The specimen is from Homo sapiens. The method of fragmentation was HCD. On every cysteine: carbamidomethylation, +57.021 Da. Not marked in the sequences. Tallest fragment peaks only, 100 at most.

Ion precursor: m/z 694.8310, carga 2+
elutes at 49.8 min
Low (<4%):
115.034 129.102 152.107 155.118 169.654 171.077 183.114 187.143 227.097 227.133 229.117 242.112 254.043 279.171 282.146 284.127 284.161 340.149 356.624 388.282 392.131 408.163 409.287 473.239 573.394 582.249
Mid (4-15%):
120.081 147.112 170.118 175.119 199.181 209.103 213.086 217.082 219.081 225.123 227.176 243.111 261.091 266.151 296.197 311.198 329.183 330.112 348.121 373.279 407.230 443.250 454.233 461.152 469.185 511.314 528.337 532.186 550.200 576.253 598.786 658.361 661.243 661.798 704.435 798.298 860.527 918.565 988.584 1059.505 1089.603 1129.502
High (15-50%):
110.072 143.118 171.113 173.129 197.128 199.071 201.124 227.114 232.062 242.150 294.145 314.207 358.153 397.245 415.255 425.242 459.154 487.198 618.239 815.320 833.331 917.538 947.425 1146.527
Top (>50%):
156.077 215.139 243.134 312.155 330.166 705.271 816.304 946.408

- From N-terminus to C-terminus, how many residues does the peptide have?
  The peptide has 12 residues.

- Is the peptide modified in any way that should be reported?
  Negative.

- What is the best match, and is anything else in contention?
  1) LESLLQSMEMAH (very high, 99%)

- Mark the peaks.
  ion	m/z
y1	156.077
y2	227.114
y3	358.153
y4	487.198
y5	618.239
y6	705.271
y7	833.331
y8	946.408
y9	1059.505
y10	1146.527
b2	243.134
b3	330.166
b4	443.250
y2-H2O	209.103
y4-H2O	469.185
y7-H2O	815.320
y7-NH3	816.304
y7-H2O^2	408.163
y10-NH3	1129.502
b2-H2O	225.123
b3-H2O	312.155
b4-H2O	425.242
a2	215.139
a4	415.255
internal SL-CO	173.129
internal SL-H2O	183.114
internal ES-H2O	199.071
internal LL-CO	199.181
internal SL	201.124
internal ES	217.082
internal SM	219.081
internal LL	227.176
internal LQ	242.150
internal ME	261.091
internal SLL-H2O	296.197
internal SLL	314.207
internal LQS	329.183
internal SME-H2O	330.112
internal SME	348.121
internal MEM	392.131
immonium H	110.072

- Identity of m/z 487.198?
  The signal at m/z 487.198 corresponds to y4, namely the last 4 residues (EMAH), charge 1+.

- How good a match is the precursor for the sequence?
  The calculated m/z comes out at 694.8311, for an error of -0.1 ppm.